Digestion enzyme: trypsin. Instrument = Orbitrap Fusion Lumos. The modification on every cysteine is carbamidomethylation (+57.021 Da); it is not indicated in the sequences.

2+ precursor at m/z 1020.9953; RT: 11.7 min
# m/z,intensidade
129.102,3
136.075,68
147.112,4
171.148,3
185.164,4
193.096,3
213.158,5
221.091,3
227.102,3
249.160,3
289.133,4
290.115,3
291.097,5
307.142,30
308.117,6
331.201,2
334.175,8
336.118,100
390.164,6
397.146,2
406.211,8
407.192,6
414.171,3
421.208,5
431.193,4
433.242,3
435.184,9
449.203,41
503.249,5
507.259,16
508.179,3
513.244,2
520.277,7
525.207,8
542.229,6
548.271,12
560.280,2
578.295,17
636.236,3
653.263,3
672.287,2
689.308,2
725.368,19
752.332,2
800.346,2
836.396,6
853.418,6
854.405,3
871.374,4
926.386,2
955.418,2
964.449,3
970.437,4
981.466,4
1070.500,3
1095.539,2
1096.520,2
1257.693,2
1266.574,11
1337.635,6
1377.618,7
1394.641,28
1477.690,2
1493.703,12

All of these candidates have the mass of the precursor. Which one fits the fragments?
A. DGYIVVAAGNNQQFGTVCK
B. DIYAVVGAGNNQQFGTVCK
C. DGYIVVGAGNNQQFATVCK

DGYIVVGAGNNQQFATVCK, labeled C. For the b and y ions, the match counts are 10 for A, 5 for B and 16 for C.

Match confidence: 0.99
Annotation: y1-H2O (129.10), imm Y (136.08), y1 (147.11), int. IV-CO (185.16), int. GY-CO (193.10), int. IV (213.16), int. GY (221.09), y2-H2O (289.13), y2-NH3 (290.12), y2 (307.14), int. GYI (334.18), b3 (336.12), y3 (406.21), int. GNNQ (414.17), a4 (421.21), b4-H2O (431.19), int. GYIV (433.24), b4 (449.20), y4 (507.26), a5 (520.28), b5 (548.27), y5-H2O (560.28), y5 (578.30), y13-NH3++ (689.31), y6 (725.37), y7-NH3 (836.40), y7 (853.42), y8-NH3 (964.45), y8 (981.47), y9 (1095.54), y11 (1266.57), y12 (1337.64), y13-NH3 (1377.62), y13 (1394.64), y14 (1493.70)